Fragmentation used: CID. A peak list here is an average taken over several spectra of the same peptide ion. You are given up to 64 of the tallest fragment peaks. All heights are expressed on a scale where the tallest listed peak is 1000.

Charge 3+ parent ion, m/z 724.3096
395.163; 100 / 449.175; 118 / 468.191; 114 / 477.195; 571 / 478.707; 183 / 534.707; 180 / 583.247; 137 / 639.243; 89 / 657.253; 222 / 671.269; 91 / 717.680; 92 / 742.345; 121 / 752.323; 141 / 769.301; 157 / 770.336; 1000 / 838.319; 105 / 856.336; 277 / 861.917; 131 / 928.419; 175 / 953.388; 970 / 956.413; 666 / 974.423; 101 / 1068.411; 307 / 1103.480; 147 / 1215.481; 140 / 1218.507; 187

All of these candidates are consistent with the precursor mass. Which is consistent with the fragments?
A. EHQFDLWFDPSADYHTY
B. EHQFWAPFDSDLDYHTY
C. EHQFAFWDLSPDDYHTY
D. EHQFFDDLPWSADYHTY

Option A.

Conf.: confident, 99%
Peak labels:
- 395.163: b_3
- 449.175: internal WFD
- 468.191: y_8-H2O(2+)
- 477.195: y_8(2+)
- 478.707: b_7(2+)
- 534.707: y_9(2+)
- 583.247: y_4
- 639.243: b_5-H2O
- 657.253: b_5
- 671.269: internal PSADYH
- 742.345: a_6
- 752.323: b_6-H2O
- 769.301: y_6
- 770.336: b_6
- 838.319: y_7-H2O
- 856.336: y_7
- 928.419: a_7
- 953.388: y_8
- 956.413: b_7
- 1068.411: y_9
- 1103.480: b_8
- 1215.481: y_10
- 1218.507: b_9